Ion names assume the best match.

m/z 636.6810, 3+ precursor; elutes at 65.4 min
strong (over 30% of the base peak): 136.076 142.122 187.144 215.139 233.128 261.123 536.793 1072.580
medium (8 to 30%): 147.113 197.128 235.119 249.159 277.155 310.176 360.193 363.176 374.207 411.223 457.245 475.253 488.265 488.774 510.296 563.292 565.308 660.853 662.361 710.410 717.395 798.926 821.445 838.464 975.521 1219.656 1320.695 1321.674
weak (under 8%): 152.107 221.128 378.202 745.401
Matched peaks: 147.11 = y1+, 310.18 = y2+, 411.22 = y3+, 510.30 = y4+, 710.41 = y6+, 838.46 = y7+, 975.52 = y8+, 488.27 = y8++, 1072.58 = y9+, 536.79 = y9++, 1219.66 = y10+, 1320.70 = y11+, 660.85 = y11++, 717.40 = y12++, 798.93 = y13++, 565.31 = y14+++, 215.14 = b2+, 475.25 = b4+, 821.45 = y7-NH3+, 197.13 = b2-H2O+, 457.25 = b4-H2O+, 187.14 = a2+, 233.13 = int PY-CO, 235.12 = int PH, 249.16 = int YI-CO, 261.12 = int PY, 277.16 = int YI, 360.19 = int YIT-H2O, 363.18 = int PHQ, 374.21 = int PYI, 378.20 = int YIT, 563.29 = int PHQTV, 662.36 = int PHQTVV, 136.08 = Y immonium
Potential peptides:
- ITPYITFPHQTVVTYK | firm, 99%
Mods: none; Formula: C92H138N20O24; Monoisotopic mass: 1907.0193 Da; Error: +1.0 ppm; Share of listed intensity explained: 91%; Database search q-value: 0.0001; Species: Dreissena polymorpha; Observed mass: 1907.021 Da

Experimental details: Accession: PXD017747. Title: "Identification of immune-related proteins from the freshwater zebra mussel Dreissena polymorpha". Biological source: Dreissena polymorpha. Proteins were subjected to digestion with trypsin. Instrument = Q Exactive HF.